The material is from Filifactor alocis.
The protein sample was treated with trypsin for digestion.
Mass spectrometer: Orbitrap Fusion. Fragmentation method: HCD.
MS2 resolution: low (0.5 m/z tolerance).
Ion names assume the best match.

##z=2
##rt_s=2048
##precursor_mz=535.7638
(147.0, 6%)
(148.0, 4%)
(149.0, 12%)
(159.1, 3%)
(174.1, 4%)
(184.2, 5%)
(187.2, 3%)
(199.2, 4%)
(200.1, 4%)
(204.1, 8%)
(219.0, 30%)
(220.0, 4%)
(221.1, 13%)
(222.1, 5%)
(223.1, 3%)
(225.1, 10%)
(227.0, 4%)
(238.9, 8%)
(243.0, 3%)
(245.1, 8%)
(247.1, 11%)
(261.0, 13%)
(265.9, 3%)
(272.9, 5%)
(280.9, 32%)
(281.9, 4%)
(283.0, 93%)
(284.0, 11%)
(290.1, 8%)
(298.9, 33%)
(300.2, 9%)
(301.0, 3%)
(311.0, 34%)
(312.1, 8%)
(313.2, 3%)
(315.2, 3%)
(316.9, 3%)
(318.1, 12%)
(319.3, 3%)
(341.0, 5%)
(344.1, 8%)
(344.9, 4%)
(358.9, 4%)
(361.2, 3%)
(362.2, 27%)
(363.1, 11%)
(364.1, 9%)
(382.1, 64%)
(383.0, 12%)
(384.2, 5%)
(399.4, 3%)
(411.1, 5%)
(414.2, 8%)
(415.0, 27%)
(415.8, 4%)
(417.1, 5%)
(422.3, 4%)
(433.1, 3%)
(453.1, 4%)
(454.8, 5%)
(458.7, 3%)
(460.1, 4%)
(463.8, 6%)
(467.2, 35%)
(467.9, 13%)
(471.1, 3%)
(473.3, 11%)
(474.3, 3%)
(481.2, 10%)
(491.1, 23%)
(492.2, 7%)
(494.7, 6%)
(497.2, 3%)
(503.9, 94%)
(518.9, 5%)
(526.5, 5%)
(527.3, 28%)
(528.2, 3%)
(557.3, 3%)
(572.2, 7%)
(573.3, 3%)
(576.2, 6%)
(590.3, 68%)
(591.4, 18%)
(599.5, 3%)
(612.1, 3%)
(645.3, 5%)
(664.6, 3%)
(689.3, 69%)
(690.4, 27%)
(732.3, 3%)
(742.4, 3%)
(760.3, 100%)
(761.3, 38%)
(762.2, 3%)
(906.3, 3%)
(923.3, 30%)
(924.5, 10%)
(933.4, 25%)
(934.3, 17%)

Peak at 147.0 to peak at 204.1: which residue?
The separation is 57.1, consistent with glycine (G) at residue mass 57.0.

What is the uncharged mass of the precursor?
1069.513 Da, i.e. (m/z − 1.00728) × 2.

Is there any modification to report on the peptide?
Yes, it bears oxidation on M1.

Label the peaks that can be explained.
{"y1": 147.0, "y2": 204.1, "y3": 261.0, "y4": 362.2, "y5": 491.1, "y6": 590.3, "y7": 689.3, "y8": 760.3, "y9": 923.3, "b2": 311.0, "b3": 382.1, "b4": 481.2, "y3-18": 243.0, "y4-18": 344.1, "y8-18": 742.4, "a2": 283.0, "b3 iso1": 383.0, "y5 iso1": 492.2, "y6 iso1": 591.4, "y7 iso1": 690.4, "y8 iso1": 761.3, "y9 iso1": 924.5}

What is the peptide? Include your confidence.
M(ox)YAVVETGGK
Conf.: 99%

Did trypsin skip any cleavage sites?
No, none.

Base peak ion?
m/z 760.3, ion y8, the last 8 residues (AVVETGGK), charge 1+.